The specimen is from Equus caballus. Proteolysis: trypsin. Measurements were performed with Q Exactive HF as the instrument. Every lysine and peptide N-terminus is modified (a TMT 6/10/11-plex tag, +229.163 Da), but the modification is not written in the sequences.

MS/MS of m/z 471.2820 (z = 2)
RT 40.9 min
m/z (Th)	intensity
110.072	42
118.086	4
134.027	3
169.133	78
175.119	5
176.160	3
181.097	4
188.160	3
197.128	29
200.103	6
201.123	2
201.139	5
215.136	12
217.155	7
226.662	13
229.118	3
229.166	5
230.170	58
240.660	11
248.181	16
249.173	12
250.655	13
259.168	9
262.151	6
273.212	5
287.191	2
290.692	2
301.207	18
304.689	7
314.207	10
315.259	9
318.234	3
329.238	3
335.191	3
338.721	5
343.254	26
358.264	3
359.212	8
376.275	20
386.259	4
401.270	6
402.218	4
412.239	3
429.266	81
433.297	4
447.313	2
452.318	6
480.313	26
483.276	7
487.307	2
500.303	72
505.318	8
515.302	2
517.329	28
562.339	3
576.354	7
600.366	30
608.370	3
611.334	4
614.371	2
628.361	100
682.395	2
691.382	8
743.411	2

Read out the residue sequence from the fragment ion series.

Precursor (2+) at m/z 471.2820: neutral mass 940.549 Da.

Take water plus a proton (19.018) as the start and read the y series from the C-terminus:
y1 118.086: +99.068 = V
y2 217.155: +99.069 = V
y3 314.207: +97.052 = P
Subtract the last y ion from the whole peptide (MH+): 627.35 = a stretch of undetermined residues

Here is the b series, read from the N-terminus and starting from a proton (1.007):
b1 301.207: +300.200 = A with the terminal +229.16
b2 429.266: +128.059 = Q
b3 500.303: +71.037 = A
b4 628.361: +128.058 = Q
Subtract the last b ion from the whole peptide (MH+, less water): 295.19 = a stretch of undetermined residues

Calculated mass 940.554 Da; matched peptide AQAQPVV.

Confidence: secure
What each peak is: {"y1": 118.09, "y2": 217.16, "y3": 314.21, "b1": 301.21, "b2": 429.27, "b3": 500.30, "b4": 628.36, "b2-NH3": 412.24, "b3-NH3": 483.28, "b4-NH3": 611.33, "a1": 273.21, "a2": 401.27, "a4": 600.37, "cleaved tag": 230.17}